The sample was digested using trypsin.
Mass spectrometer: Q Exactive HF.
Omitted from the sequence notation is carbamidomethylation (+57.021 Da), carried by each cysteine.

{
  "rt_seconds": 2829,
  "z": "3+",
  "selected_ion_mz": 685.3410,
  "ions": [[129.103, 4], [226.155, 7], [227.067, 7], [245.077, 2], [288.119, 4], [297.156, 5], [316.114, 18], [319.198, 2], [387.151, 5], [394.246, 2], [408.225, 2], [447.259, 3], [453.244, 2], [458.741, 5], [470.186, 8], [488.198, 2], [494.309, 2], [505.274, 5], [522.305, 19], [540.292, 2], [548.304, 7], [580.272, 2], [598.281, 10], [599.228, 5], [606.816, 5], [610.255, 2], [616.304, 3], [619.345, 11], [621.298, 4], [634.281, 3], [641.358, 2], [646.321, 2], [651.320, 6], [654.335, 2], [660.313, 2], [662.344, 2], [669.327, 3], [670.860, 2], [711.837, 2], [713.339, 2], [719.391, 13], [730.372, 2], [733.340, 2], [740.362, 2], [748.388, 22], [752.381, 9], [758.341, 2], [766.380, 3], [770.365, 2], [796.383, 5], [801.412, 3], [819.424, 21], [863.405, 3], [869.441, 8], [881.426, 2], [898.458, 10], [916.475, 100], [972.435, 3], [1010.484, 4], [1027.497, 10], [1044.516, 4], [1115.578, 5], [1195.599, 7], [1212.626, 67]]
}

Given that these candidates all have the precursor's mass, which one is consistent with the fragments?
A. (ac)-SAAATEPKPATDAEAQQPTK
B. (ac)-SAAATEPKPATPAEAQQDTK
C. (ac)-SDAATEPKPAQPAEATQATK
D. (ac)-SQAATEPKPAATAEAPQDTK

Option C. Matched b and y ion counts: 2 for A, 1 for B, 18 for C and 1 for D.

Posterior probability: 99%
Peak assignments:
319.198 y3
447.259 y4
548.304 y5
619.345 y6
748.388 y7
819.424 y8
916.475 y9
458.741 y9^2
1115.578 y11
1212.626 y12
606.816 y12^2
670.860 y13^2
719.391 y14^2
245.077 b2
316.114 b3
387.151 b4
488.198 b5
1010.484 b10
129.103 y1-H2O
730.372 y7-H2O
801.412 y8-H2O
898.458 y9-H2O
1027.497 y10-NH3
1195.599 y12-NH3
662.344 y13-NH3^2
227.067 b2-H2O
470.186 b5-H2O
599.228 b6-H2O
288.119 a3
226.155 int. PK
297.156 int. PAQ
394.246 int. PKPA
522.305 int. PKPAQ
598.281 int. PAEATQ